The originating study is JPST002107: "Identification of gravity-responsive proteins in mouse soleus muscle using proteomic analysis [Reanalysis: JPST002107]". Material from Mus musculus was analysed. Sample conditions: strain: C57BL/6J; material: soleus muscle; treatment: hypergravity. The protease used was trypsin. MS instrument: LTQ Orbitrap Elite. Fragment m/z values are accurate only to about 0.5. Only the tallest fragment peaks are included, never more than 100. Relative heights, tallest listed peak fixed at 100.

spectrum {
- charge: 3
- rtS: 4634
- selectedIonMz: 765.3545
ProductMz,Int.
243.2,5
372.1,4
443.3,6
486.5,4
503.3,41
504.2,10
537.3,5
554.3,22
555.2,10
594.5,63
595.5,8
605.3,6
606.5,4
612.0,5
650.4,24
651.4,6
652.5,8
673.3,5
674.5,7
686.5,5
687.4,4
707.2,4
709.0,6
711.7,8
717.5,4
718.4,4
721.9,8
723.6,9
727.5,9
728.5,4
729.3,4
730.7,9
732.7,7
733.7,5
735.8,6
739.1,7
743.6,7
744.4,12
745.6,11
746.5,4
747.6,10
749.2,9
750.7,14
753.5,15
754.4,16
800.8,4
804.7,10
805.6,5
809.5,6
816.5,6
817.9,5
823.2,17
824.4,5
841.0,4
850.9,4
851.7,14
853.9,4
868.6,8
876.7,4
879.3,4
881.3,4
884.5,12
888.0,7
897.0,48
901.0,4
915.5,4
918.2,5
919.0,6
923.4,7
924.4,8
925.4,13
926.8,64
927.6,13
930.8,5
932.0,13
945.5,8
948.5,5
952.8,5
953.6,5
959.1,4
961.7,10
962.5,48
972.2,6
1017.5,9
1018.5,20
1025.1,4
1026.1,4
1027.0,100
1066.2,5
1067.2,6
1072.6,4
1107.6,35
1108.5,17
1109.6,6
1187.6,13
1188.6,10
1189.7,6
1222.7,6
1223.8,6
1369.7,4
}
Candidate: GK[+57.0215]EAPFTHFDPSC[+57.0215]LFPAC[+57.0215]R (prob. 40%); or [+57.0215]-GKEAPFTHFDPSC[+57.0215]LFPAC[+57.0215]R (prob. 30%); or GKE[+57.0215]APFTHFDPSC[+57.0215]LFPAC[+57.0215]R (prob. 5%)
The doubt is over which residue is modified.
Measured neutral mass: 2293.042 Da
Matched peaks, assuming the first: b(2) at 243.2, b(4) at 443.3, y(4) at 503.3, y(4) 13C at 504.2, y(9)^2 at 554.3, b(10)^2 at 594.5, y(5) at 650.4, y(5) 13C at 651.4, b(12)^2 at 686.5, y(13)^2 at 804.7, b(14)^2 at 823.2, y(7) at 923.4, b(8) at 925.4, y(15)^2 at 926.8, y(17)-18^2 at 1017.5, b(9) at 1072.6, y(9) at 1107.6, y(9) 13C at 1108.5, b(10) at 1187.6, b(10) 13C at 1188.6, y(10) at 1222.7, y(11) at 1369.7